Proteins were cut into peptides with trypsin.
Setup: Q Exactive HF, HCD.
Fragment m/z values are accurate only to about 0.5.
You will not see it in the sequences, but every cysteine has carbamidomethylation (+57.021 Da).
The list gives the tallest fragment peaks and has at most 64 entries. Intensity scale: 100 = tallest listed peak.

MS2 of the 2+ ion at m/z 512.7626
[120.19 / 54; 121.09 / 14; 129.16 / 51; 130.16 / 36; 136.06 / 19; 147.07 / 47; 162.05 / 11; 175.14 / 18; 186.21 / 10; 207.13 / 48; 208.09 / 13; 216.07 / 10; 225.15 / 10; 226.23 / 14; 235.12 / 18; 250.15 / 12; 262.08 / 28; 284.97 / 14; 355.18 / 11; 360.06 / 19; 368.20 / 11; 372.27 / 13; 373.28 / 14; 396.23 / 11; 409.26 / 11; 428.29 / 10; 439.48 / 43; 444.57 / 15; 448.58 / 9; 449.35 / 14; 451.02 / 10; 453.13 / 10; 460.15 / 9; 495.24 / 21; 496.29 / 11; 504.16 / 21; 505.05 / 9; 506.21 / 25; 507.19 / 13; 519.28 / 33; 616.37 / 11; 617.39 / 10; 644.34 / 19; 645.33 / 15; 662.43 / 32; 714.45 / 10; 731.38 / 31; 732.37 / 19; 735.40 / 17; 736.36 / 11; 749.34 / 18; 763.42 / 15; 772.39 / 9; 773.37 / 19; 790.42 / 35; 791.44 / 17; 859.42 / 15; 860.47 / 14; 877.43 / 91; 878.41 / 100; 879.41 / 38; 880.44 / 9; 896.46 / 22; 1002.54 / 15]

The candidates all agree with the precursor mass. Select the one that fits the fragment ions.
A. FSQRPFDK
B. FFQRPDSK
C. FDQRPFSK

A, which is FSQRPFDK. For the b and y ions, the match counts are 13 for A, 6 for B and 7 for C.

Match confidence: confident
What each peak is: y1 = 147.07 | y2 = 262.08 | y3 = 409.26 | y4 = 506.21 | y5 = 662.43 | y6 = 790.42 | y7 = 877.43 | y7++ = 439.48 | b2 = 235.12 | b4 = 519.28 | b5 = 616.37 | b6 = 763.42 | b7 = 878.41 | y1-H2O = 129.16 | y5-H2O = 644.34 | y6-H2O = 772.39 | y6-NH3 = 773.37 | y7-H2O = 859.42 | a2 = 207.13 | a6 = 735.40 | y6 iso1 = 791.44 | b7 iso1 = 879.41